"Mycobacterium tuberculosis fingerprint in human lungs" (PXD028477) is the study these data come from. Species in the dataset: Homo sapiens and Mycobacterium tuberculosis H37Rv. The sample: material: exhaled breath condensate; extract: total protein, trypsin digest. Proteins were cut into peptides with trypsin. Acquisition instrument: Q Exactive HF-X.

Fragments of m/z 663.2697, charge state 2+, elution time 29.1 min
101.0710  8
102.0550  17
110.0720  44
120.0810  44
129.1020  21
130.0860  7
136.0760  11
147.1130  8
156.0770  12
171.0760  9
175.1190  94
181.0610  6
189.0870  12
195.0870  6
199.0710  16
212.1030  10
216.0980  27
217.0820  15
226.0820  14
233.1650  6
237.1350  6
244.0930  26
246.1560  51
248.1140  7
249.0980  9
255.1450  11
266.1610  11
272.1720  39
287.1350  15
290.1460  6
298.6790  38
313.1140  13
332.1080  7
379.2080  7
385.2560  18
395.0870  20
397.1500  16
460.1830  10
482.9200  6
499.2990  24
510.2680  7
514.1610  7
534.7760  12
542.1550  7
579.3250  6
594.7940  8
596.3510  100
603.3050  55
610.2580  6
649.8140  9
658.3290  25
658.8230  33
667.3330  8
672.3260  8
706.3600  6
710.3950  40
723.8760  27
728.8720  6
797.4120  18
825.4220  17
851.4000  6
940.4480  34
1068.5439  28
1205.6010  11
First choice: SEDTAVYYC[Trioxidation]AR
Assignment confidence: 0.90
Could also be: none found
Mods: trioxidation on C9 | Formula: C54H80N14O23S | Calculated monoisotopic mass: 1324.5241 Da | Error: +0.5 ppm | Intensity explained: 20% | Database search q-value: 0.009 | Neutral mass: 1324.525 Da
Marked peaks: 102.0550: imm E | 136.0760: imm Y | 175.1190: y1 | 189.0870: a2 | 199.0710: b2-H2O | 217.0820: b2 | 246.1560: y2 | 332.1080: b3 | 397.1500: y3